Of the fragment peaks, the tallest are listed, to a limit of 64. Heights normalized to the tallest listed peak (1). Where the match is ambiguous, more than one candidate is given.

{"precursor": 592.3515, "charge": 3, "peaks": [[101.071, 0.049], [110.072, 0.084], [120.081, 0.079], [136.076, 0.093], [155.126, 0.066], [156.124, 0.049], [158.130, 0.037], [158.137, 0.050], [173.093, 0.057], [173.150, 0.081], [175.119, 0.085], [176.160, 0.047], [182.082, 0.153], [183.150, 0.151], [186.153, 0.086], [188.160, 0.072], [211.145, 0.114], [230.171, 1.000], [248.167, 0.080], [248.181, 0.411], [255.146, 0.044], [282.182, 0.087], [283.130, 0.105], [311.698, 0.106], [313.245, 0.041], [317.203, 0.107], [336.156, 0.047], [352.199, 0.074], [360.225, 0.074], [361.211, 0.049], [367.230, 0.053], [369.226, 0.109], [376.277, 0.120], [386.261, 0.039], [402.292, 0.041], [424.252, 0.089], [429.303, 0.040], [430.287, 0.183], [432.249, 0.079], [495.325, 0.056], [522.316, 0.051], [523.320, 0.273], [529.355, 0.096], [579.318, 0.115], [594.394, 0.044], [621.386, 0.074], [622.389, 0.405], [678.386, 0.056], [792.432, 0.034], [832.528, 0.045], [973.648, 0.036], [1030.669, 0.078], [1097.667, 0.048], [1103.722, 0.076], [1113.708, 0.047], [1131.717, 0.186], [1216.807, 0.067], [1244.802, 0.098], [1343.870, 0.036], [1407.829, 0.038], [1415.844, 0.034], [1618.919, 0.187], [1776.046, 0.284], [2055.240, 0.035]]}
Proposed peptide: (+229.16)-MAFVNSVAK(+229.16)PPR - 90%
Mass error: -0.2 ppm
Bond coverage: 7 of 11
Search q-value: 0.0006
Source protein: Elongin-A (ELOA, Q14241)
Species: Homo sapiens
Order taken from the database: S6-K9
What each peak is:
mz,ion
120.081,immonium F
175.119,y(1)
230.171,cleaved tag
255.146,y(2)-NH3
352.199,y(3)-NH3
361.211,b(1)
369.226,y(3)
432.249,b(2)
579.318,b(3)
678.386,b(4)
792.432,b(5)
1097.667,y(8)

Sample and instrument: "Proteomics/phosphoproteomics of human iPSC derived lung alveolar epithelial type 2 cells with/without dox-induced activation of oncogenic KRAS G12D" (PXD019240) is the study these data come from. The sample was prepared from Homo sapiens. Protease: trypsin. For these measurements the instrument was Q Exactive HF-X. The software merged each recognised isotope cluster into one peak at charge 1.